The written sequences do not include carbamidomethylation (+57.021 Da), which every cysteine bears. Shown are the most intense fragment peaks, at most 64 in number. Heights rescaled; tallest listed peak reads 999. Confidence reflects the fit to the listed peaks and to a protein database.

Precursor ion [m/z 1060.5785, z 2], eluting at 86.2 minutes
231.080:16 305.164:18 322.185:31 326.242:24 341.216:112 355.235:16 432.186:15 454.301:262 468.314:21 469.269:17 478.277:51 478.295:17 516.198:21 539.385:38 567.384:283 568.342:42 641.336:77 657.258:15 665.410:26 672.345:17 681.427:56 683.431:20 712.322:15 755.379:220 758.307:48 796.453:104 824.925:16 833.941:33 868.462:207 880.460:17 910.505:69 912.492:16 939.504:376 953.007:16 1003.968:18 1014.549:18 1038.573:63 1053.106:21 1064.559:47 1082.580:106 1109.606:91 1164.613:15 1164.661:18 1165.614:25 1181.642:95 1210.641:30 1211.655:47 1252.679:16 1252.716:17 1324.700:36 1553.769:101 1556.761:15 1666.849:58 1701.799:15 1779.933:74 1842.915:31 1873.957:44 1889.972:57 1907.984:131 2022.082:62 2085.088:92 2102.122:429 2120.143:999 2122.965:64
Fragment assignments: 322.185: y2 +FR | 478.277: y4 +GV | 641.336: y5 +Y | 755.379: y6 +N | 868.462: y7 +L | 939.504: y8 +A | 1038.573: y9 +V | 1109.606: y10 +A | 1210.641: y11 +T | 1324.700: y12 +N | 1553.769: y14 +ND | 1666.849: y15 +I | 833.941: y15²⁺ | 1779.933: y16 +L | 1907.984: y17 +Q | 341.216: b3 +VLQ | 454.301: b4 +L | 567.384: b5 +I | 681.427: b6 +N | 796.453: b7 +D | 910.505: b8 +N | 1082.580: b10 +TA | 1181.642: b11 +V | 1252.679: b12 +A | 305.164: y2-NH3 | 824.925: y15-H2O²⁺ | 1889.972: y17-H2O | 1064.559: b10-H2O | 1164.613: b11-NH3 | 539.385: a5 | 2120.143: p | 355.235: internal-LQL | 468.314: internal-LQLI
Call: VLQLINDNTAVALNYGVFR
How sure: 99%
Mods: none
Molecular formula: C96H154N26O28
Calculated mass: 2119.1426 Da
Mass error: -0.1 ppm
Share of listed intensity explained: 76%
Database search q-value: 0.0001

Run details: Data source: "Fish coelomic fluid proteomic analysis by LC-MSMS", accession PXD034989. The proteins had been digested by trypsin. The data come from timsTOF Pro.